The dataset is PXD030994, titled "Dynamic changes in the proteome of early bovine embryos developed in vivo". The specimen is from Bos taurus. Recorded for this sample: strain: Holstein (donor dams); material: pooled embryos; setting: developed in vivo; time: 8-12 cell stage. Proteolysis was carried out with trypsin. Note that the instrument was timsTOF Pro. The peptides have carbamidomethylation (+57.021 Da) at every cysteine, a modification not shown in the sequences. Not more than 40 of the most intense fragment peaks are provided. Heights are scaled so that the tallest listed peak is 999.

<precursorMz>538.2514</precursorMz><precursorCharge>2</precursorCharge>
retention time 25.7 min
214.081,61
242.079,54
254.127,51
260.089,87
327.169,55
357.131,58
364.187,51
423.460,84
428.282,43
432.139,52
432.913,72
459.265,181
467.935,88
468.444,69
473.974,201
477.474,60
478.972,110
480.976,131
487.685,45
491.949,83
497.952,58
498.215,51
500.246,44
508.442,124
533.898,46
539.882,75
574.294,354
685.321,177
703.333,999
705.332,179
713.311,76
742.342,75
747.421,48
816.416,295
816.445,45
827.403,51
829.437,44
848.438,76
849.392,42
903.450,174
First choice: DGSLEDGLNR
ID confidence: confident, 99%
Alternative assignments: none found
Modifications: none; Chemical formula: C42H70N14O19; Mass error: -5.5 ppm; Explained intensity: 50%; Bond coverage: 5 of 9; Protein's organism: Bos taurus; Stretches of unproven order: D1-G2, G7-R10
Assignments:
459.27  y4
574.29  y5
703.33  y6
816.42  y7
903.45  y8
260.09  b3
685.32  y6-H2O
242.08  b3-H2O